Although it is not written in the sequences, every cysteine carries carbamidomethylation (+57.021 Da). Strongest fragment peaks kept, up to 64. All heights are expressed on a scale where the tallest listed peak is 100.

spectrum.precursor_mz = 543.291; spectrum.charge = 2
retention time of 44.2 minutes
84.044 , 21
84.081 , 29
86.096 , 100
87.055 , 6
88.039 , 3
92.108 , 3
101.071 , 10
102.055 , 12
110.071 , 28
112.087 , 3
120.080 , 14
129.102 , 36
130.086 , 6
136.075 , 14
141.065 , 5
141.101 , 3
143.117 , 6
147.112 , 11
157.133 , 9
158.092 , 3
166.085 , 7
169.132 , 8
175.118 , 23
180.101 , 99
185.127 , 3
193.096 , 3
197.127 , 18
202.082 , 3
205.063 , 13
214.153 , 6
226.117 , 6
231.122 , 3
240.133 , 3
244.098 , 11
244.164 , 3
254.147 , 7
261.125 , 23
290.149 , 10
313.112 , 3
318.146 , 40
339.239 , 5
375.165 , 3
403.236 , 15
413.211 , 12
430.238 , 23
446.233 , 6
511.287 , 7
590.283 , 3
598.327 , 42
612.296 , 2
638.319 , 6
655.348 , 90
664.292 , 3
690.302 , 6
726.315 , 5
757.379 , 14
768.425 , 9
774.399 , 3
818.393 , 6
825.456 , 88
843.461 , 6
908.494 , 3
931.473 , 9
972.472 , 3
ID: IM[Oxidation]GIGPAPASR (confidence 0.99)
Mods: oxidation on M2
Theoretical neutral mass: 1084.5699 Da
Share of listed intensity explained: 54%
Fragment assignments: 86.10 imm. L/I | 112.09 imm. R-17 | 158.09 y1-17 | 175.12 y1 | 197.13 b2-64 | 205.06 int M[Oxidation]G | 226.12 int GPA | 240.13 int APA | 254.15 b3-64 | 261.13 b2 | 290.15 a3 | 318.15 b3 | 375.17 int M[Oxidation]GIG | 413.21 y4-17 | 430.24 y4 | 511.29 p-64(2+) | 598.33 y6 | 638.32 y7-17 | 655.35 y7 | 768.43 y8 | 825.46 y9 | 908.49 y10-64

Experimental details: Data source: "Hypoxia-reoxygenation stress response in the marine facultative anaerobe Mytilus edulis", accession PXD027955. The sample is from Mytilus edulis. Sample details: material: digestive gland mitochondria; extract: phosphoprotein enrichment; treatment: hypoxia-reoxygenation (10 min anoxia, 15 min reoxygenation). For digestion, trypsin was used. What were the spectra measured on? Q Exactive.